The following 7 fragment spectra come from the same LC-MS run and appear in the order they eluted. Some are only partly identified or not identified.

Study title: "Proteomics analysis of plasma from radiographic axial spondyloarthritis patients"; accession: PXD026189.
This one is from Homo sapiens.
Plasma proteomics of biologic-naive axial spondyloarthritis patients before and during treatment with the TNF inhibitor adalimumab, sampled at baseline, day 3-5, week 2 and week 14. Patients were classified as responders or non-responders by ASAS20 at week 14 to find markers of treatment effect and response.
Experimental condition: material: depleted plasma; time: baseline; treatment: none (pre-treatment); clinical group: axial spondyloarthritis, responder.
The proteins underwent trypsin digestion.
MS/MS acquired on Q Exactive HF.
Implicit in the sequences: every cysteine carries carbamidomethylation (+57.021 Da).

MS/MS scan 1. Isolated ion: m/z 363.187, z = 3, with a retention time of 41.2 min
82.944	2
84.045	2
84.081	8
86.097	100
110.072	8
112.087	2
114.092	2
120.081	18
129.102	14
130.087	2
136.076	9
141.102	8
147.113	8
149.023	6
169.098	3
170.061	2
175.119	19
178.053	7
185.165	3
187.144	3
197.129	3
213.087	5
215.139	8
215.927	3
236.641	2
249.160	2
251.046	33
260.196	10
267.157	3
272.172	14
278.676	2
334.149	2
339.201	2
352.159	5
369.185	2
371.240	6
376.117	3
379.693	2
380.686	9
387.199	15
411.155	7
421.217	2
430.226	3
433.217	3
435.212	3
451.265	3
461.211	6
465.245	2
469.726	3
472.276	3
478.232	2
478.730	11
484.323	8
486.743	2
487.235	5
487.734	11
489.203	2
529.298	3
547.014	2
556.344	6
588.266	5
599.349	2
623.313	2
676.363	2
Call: IDVHLVPDR and an aluminium ion in place of three protons (+23.958 Da), position not fixed by the fragments - probable
Protein: Complement factor H (CFH, P08603) | Protein positions: 574-582 | Taxon: Homo sapiens
Assignments:
86.097,Imm-L/I
175.119,y1+
478.730,y8-H2O++
487.734,y8++
380.686,y6++
110.072,Imm-H
411.155,y3+
352.159,internal DVH
430.226,y7++
623.313,y5+
421.217,y7-H2O++
465.245,b4+
339.201,b6++
112.087,Imm-R-NH3

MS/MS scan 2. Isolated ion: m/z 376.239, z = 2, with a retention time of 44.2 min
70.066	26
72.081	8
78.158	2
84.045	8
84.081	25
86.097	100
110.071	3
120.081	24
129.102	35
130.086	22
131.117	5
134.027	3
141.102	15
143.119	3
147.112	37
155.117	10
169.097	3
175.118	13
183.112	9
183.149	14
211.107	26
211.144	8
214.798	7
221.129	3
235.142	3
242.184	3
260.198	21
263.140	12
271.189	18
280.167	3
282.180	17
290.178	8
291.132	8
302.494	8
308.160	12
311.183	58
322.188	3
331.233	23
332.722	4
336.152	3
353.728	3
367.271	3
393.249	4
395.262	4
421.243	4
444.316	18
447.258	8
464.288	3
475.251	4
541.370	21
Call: IN(-17.03)PLALK - likely
Assignments:
86.097,Imm-L/I
311.183,y6-NH3++
147.112,y1+
129.102,y1-H2O+
70.066,Imm-P
211.107,b2+
84.081,Imm-K-NH3
331.233,y3+
130.086,y1-NH3+
260.198,y2+
541.370,y5+
271.189,y5++
444.316,y4+
282.180,internal PLA
183.149,internal PL-CO
308.160,b3+
183.112,a2+
211.144,internal PL
291.132,b3-NH3+
395.262,internal PLAL
393.249,a4+
421.243,b4+
475.251,b5-NH3+
280.167,a3+
242.184,y2-H2O+

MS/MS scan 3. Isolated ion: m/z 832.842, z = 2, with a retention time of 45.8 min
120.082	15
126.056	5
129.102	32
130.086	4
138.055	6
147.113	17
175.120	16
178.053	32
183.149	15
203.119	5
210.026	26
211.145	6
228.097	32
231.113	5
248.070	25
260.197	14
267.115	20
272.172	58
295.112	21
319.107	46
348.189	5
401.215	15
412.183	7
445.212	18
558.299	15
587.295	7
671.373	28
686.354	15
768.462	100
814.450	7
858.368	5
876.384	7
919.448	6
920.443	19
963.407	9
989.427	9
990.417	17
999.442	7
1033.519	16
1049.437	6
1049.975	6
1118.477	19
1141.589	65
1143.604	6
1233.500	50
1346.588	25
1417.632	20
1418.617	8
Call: SCALDQNCQ(+0.98)WEPR - likely; or SCALDQ(+0.98)NCQWEPR - unlikely; or SCALDQN(+0.98)CQWEPR - unlikely
The peaks do not settle the modification site.
Protein: Attractin (ATRN, O75882) | Protein positions: 764-776 | Taxon: Homo sapiens
Assignments for the leading candidate:
272.172,y2+
1233.500,y9+
319.107,b3+
1346.588,y10+
248.070,b2+
1417.632,y11+
1118.477,y8+
990.417,y7+
175.120,y1+
401.215,y3+
587.295,y4+
858.368,y6-H2O+

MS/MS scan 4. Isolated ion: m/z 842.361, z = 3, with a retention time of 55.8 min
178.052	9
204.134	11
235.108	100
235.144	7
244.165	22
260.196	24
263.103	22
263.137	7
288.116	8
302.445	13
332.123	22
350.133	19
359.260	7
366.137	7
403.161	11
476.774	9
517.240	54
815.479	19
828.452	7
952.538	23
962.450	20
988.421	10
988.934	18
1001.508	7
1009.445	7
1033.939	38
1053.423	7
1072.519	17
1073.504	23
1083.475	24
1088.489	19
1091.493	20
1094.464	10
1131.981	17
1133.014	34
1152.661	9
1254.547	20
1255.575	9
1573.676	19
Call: DFSAEYEEDGKYEGLQEW(+15.99)EGK - unlikely
Assignments:
235.108,a2+
517.240,y4-H2O+
1073.504,y9-H2O+
332.123,b3-H2O+
263.103,b2+
962.450,y8+
1254.547,y10+
1091.493,y9+
1088.489,y18++
350.133,b3+
1131.981,y19++
204.134,y2+
403.161,b4-H2O+
988.421,y16++
288.116,internal SAE

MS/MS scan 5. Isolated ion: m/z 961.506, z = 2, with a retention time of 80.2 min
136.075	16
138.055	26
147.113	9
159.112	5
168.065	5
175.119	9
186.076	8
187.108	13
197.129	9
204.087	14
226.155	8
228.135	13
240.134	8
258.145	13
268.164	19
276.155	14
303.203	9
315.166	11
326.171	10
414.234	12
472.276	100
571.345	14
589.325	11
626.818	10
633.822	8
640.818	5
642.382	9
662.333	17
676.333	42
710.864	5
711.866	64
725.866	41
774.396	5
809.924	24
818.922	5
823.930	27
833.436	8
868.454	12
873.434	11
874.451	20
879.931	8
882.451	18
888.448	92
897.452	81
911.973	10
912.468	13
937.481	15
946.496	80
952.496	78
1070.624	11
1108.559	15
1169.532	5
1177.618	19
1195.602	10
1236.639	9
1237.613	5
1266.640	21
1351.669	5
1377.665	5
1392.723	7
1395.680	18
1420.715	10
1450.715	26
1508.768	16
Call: unidentified

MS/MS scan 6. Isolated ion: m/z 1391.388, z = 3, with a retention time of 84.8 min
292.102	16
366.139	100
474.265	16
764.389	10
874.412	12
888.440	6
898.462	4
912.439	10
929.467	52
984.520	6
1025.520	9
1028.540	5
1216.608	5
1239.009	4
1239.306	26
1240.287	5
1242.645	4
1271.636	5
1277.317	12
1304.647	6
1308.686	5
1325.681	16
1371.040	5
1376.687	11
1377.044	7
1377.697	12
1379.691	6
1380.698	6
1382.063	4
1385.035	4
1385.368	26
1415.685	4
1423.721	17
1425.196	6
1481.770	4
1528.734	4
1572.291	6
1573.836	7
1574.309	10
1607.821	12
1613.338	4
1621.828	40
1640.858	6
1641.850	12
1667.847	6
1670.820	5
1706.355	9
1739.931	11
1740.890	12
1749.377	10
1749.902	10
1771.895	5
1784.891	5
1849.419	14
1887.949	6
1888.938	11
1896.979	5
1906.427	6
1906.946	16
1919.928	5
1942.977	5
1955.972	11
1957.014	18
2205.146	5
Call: ILDDLSPRDQFNLIVFSTEATQWRPSLVPASAENVNK isolated at M+1 - probable
Cleavages seen: 18 of 36 | Protein: Inter-alpha-trypsin inhibitor heavy chain H4 (ITIH4, Q14624) | Protein positions: 300-336 | Taxon: Homo sapiens
Assignments:
929.467,y9+
1621.828,b28++
1385.368,parent-NH3+++
1957.014,b17-NH3+
1423.721,b24++
1325.681,y13+
474.265,y4+
1906.946,y34-NH3++
1849.419,b33++
1641.850,b14+ 13C
1277.317,y34+++
1740.890,b31-NH3++
1739.931,b15+
1955.972,b35++
764.389,b13++
912.439,y9-NH3+
1749.377,b31++
1025.520,b9+
1573.836,y28++
1667.847,y15+
984.520,y18++
1640.858,b14+
1572.291,b27++
1906.427,b34++
1308.686,y13-NH3+
1028.540,y10+
1216.608,y22++
1784.891,b32++
1896.979,y17+
898.462,y16++
1613.338,b28-NH3++
1385.035,parent-H2O+++
1481.770,y14+

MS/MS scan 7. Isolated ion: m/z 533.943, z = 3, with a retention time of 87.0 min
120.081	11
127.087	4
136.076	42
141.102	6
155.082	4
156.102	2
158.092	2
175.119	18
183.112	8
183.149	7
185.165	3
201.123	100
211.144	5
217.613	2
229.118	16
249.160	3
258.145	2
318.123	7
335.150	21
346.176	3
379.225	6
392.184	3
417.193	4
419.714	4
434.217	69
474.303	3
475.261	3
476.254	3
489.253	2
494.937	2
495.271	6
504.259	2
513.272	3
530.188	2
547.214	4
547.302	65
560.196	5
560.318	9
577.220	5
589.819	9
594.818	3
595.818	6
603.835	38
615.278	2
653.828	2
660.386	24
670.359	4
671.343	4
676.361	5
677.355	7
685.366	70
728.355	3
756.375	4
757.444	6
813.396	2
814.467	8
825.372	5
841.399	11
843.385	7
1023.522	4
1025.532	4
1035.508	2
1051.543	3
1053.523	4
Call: unidentified